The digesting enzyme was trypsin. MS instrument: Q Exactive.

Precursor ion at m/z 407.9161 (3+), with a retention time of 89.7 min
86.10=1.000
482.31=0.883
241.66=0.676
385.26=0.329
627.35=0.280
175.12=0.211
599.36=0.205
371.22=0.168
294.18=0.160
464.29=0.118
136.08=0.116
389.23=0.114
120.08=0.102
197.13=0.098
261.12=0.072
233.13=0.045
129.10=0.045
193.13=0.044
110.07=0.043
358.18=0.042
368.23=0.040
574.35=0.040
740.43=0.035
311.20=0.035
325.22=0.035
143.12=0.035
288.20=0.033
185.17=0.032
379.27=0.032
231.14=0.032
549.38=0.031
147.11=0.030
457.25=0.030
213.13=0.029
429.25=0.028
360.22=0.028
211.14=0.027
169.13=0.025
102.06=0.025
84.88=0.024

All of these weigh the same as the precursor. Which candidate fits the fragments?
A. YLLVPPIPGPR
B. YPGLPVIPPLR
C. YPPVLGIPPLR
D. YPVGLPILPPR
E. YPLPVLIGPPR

Choice C (YPPVLGIPPLR).

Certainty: 99%
Peak labels: 86.10 = imm(L/I), 136.08 = imm(Y), 169.13 = internal PV-28, 175.12 = y(1), 193.13 = y(3)^2, 197.13 = internal PV, 211.14 = internal IP, 233.13 = a(2), 241.66 = y(4)^2, 261.12 = b(2), 288.20 = y(2), 294.18 = internal PPV, 358.18 = b(3), 368.23 = y(3)-17, 385.26 = y(3), 429.25 = a(4), 457.25 = b(4), 464.29 = internal PPVLG, 482.31 = y(4), 599.36 = a(6), 627.35 = b(6), 740.43 = b(7)